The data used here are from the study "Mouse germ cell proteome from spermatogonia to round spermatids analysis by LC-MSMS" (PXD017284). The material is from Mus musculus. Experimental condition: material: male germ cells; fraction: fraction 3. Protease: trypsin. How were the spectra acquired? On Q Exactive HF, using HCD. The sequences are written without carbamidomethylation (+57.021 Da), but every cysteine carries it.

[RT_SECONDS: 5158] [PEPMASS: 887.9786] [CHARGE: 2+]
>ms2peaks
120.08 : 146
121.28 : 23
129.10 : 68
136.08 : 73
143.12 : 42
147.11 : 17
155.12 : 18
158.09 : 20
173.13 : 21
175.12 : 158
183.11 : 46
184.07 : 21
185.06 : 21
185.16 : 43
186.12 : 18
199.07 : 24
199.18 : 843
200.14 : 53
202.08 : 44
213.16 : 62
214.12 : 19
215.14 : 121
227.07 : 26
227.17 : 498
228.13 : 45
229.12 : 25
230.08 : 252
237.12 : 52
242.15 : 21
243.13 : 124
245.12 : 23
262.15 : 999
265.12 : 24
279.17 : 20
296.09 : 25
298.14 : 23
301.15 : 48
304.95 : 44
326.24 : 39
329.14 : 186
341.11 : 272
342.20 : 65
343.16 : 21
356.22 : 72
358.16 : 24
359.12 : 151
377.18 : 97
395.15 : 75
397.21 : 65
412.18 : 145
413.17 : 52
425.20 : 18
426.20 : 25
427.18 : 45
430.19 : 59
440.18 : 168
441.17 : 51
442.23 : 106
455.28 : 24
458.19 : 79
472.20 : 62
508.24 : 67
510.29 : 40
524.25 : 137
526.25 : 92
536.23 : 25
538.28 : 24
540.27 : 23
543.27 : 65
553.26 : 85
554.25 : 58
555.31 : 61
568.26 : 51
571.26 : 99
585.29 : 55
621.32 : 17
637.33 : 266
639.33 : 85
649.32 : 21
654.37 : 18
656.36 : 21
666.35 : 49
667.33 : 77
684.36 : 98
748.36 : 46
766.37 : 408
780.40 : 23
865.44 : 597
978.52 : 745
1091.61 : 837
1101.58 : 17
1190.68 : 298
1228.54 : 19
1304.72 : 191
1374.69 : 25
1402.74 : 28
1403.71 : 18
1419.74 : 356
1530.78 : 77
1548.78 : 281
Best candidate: ILEN[+0.9840]NVLLVELFDSR
Probability: 99%
Mods: deamidation on N4 | Formula: C80H131N19O26 | Monoisotopic mass: 1773.9513 Da | Precursor mass error: -4.9 ppm | Matched intensity: 79% | Cleavages seen: 13 of 14 | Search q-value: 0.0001 | Protein match: RING finger protein 17 (Rnf17, Q99MV7) | Protein's organism: Mus musculus | Order not shown by the fragments: none
Peak labels:
m/z 262.15: y2
m/z 199.18: a2
m/z 1091.61: y9
m/z 978.52: y8
m/z 865.44: y7
m/z 227.17: b2
m/z 766.37: y6
m/z 1419.74: y12
m/z 1190.68: y10
m/z 1548.78: y13
m/z 341.11: int. EN[+0.9840]N-H2O
m/z 637.33: y5
m/z 230.08: int. N[+0.9840]N
m/z 1304.72: y11
m/z 329.14: int. N[+0.9840]NV
m/z 175.12: y1
m/z 359.12: int. EN[+0.9840]N
m/z 120.08: imm F
m/z 524.25: y4
m/z 243.13: int. LE
m/z 215.14: int. LE-CO
m/z 442.23: int. N[+0.9840]NVL
m/z 684.36: b6
m/z 377.18: y3
m/z 458.19: int. EN[+0.9840]NV
m/z 667.33: b6-NH3
m/z 1530.78: y13-H2O
m/z 356.22: b3
m/z 342.20: int. LVE
m/z 472.20: int. LEN[+0.9840]N
m/z 213.16: int. VL
m/z 585.29: b5
m/z 568.26: b5-NH3
m/z 666.35: b6-H2O
m/z 748.36: y6-H2O
m/z 202.08: int. N[+0.9840]N-CO
m/z 185.16: int. VL-CO
m/z 326.24: int. VLL
m/z 229.12: int. VE
m/z 358.16: int. LEN[+0.9840]
m/z 455.28: int. LLVE
m/z 245.12: y2-NH3
m/z 656.36: a6
m/z 158.09: y1-NH3
m/z 214.12: int. NV
m/z 186.12: int. NV-CO